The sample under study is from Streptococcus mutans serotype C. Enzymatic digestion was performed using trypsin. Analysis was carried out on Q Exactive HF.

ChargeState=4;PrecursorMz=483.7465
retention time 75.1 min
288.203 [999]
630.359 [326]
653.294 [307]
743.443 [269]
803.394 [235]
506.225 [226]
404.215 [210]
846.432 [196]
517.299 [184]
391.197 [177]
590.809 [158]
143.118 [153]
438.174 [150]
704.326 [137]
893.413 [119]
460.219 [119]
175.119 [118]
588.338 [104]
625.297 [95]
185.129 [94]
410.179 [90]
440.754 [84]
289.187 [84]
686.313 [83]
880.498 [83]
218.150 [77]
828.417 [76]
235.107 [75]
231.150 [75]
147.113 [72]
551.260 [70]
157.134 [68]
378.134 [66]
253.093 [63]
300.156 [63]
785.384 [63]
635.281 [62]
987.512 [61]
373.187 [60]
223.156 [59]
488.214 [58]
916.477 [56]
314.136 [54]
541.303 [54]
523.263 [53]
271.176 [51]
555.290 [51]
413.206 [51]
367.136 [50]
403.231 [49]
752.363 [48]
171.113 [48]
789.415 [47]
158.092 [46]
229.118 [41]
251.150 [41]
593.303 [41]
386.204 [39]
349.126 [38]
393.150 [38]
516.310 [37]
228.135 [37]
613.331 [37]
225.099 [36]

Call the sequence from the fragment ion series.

At charge 4+, a precursor m/z of 483.7465 gives a neutral mass of 1930.957 Da.

The y ions, taken from the C-terminus, build up from water plus a proton (19.018):
y1 175.119: +156.101 = R
y2 288.203: +113.084 = L/I
y3 403.231: +115.028 = D
y4 516.310: +113.079 = L/I
y5 630.359: +114.049 = N
y6 743.443: +113.084 = L/I
y7 880.498: +137.055 = H
From the last y ion to the whole peptide (MH+): 1051.47 = a stretch that the mass alone does not identify

Take a proton (1.007) as the start and read the b series from the N-terminus:
b? 391.197: +390.190 = a stretch that the mass alone does not identify
b? 506.225: +115.028 = D
b? 653.294: +147.069 = F
b? 752.363: +99.069 = V

The complement of y 880.498 lies 300.11 from b 752.363: a mass that would fit H + Y, or N + W

From these steps alone: [390.190 Da]DFV[300.11 Da]HLNLDLR. L stands for leucine or isoleucine, which have the same mass.

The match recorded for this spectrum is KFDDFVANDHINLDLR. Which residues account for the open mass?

KFD weighs 390.190, for the gap of 390.190.
AND weighs 300.107, for the gap of 300.11.
Total: 1930.954 Da calculated, 1930.957 Da from the precursor.

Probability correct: 99%
Fragment matches:
mz,ion
288.20,y2
630.36,y5
653.29,b5
743.44,y6
506.23,b4
391.20,b3
590.81,y10^2
143.12,int VA-28
438.17,int ANDH
460.22,b8-18^2
175.12,y1
625.30,a5
440.75,y7^2
880.50,y7
253.09,int DH
635.28,b5-18
373.19,b3-18
223.16,int HI-28
488.21,b4-18
271.18,y2-17
555.29,y9^2
367.14,int NDH
403.23,y3
752.36,b6
171.11,int VA
158.09,y1-17
229.12,int LD
251.15,int HI
386.20,y3-17
516.31,y4
228.14,int IN
613.33,y5-17
225.10,int DH-28